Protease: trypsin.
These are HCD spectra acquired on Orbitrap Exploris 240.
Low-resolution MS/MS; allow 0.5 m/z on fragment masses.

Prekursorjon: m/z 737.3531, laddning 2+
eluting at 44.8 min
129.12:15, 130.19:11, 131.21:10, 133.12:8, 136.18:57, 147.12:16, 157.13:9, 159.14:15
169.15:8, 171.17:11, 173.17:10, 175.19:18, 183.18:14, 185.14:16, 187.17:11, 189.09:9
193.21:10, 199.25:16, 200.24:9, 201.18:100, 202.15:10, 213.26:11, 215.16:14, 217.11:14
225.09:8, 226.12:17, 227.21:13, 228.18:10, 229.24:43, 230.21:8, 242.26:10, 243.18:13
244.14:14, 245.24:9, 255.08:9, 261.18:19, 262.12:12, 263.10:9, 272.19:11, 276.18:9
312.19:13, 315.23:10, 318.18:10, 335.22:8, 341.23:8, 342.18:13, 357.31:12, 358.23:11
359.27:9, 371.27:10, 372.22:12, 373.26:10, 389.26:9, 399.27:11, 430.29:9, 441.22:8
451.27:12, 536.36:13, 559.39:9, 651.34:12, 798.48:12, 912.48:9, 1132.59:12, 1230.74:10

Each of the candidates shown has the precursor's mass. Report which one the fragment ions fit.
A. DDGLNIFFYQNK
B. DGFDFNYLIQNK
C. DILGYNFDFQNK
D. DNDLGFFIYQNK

C, sequence DILGYNFDFQNK. The counts of b and y ions that match are 3 for A, 5 for B, 11 for C and 4 for D.

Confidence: confident, 99%
Fragment matches: y1 147.12, y2 261.18, y3 389.26, y4 536.36, y5 651.34, y6 798.48, y7 912.48, y9 1132.59, b2 229.24, b3 342.18, b4 399.27, y1-18 129.12, y2-18 243.18, y2-17 244.14, y3-17 372.22, a2 201.18, a4 or y3-18 371.27, immonium Y 136.18